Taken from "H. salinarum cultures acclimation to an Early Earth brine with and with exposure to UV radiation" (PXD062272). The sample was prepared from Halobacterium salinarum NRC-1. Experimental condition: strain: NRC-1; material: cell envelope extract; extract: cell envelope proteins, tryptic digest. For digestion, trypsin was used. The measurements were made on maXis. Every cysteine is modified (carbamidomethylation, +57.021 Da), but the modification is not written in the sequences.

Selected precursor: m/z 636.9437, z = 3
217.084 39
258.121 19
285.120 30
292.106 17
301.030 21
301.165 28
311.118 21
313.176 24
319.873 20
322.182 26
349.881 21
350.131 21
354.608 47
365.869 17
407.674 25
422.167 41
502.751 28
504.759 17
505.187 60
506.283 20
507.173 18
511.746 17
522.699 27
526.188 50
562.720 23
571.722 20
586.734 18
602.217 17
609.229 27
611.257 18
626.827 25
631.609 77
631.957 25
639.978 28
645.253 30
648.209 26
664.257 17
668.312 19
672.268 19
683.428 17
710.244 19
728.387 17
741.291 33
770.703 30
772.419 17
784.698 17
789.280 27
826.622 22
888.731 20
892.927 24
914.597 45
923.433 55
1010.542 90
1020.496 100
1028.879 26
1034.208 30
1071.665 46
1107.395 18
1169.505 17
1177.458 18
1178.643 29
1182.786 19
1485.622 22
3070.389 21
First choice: HDSADFDTPDAQYDALK
Probability correct: 90%
Modified residues: none | Chemical formula: C82H117N21O32 | Calculated mass: 1907.8174 Da | Precursor mass error: -4.2 ppm | Bond coverage: 4 of 16 | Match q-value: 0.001 | Source protein: Chemotactic signal transduction system substrate-binding protein CosB (cosB, B0R6A8) | Precursor neutral mass: 1907.809 Da | Order not shown by the fragments: H1-D5, F6-T8, D10-A11, Q12-K17
Marked peaks: 923.433 y8 | 1020.496 y9 +P | 526.188 b5 | 586.734 b11(2+)